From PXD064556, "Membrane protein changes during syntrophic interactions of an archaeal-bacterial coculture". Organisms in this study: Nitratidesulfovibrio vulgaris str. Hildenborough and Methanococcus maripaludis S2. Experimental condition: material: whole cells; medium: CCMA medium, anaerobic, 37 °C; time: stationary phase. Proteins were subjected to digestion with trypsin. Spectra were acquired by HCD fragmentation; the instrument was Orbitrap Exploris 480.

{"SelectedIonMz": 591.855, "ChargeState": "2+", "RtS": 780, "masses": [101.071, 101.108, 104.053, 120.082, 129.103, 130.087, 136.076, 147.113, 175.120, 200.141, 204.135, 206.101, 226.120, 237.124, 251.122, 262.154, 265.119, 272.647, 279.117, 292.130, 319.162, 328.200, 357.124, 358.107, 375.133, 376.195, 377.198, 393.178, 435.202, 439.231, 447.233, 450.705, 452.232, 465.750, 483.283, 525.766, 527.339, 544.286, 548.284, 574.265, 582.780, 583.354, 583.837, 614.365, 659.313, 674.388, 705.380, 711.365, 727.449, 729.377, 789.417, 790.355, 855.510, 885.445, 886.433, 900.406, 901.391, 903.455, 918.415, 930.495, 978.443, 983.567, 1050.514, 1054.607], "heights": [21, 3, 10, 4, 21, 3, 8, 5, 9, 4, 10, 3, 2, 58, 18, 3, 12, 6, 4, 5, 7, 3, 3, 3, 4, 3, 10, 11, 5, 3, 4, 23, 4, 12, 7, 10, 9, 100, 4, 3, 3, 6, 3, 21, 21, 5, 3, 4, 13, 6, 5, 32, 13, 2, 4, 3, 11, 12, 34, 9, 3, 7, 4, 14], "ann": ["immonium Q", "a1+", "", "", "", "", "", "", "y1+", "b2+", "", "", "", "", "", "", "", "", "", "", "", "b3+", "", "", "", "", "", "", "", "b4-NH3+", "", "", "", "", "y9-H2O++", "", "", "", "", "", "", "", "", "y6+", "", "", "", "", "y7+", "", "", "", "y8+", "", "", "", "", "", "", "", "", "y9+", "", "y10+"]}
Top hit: KAQQISPAALR (0.99)
Modifications: none; Molecular formula: C51H91N17O15; Monoisotopic mass: 1181.6881 Da; Explained intensity: 17%; Cleavages seen: 6 of 10; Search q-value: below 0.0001; Protein match: Uncharacterized protein (DVU_1880, Q72AW0); Residues: 162-172
Probably mixed in: TYQMDPANSR, charge 2, m/z 591.76; its peaks: y2+ 262.15, b2+ 265.12, y3+ 376.20, b3+ 393.18, y4+ 447.23, y5+ 544.29, y6+ 659.31, y7+ 790.36, y8+ 918.42